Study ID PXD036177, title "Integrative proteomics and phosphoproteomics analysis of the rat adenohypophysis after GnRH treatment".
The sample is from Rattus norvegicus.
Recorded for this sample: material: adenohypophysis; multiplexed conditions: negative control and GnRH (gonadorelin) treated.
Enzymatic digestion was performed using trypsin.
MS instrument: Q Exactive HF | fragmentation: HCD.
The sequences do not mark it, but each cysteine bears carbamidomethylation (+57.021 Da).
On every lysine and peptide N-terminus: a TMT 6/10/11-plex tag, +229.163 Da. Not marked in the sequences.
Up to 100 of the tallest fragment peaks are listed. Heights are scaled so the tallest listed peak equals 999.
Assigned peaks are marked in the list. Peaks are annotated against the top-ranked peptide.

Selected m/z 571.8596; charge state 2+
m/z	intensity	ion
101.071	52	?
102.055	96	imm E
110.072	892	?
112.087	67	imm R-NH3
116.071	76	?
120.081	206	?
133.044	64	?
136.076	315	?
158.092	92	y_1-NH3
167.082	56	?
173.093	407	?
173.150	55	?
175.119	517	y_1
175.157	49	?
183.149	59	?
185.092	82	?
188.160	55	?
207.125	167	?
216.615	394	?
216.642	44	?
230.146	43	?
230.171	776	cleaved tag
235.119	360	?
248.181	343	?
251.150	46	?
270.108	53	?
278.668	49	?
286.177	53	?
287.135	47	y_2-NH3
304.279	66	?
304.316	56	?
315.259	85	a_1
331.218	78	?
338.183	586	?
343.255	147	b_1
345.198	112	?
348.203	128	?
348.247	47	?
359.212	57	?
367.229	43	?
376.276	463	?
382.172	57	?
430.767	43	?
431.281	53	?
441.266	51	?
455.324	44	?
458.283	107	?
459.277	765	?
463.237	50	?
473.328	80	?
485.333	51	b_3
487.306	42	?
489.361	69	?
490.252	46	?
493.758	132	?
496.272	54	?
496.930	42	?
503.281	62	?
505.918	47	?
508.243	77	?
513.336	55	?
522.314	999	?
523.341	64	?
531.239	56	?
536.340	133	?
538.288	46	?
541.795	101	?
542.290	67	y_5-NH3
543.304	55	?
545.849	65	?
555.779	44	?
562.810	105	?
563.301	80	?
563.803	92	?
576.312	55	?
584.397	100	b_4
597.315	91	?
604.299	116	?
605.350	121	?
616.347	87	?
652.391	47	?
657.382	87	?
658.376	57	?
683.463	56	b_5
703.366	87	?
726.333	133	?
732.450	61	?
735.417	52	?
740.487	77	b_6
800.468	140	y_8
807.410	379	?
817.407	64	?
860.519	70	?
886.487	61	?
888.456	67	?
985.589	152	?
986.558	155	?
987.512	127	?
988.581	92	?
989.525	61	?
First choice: LAAVVGVER
Certainty: highly likely
Close rivals: none in contention
Modified residues: only the fixed ones
Chemical formula: C48[13C]4H92N13[15N]O14
Calculated mass: 1141.7022 Da
Mass error: +2.1 ppm
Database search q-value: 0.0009
Organism: Rattus norvegicus
Measured neutral mass: 1141.705 Da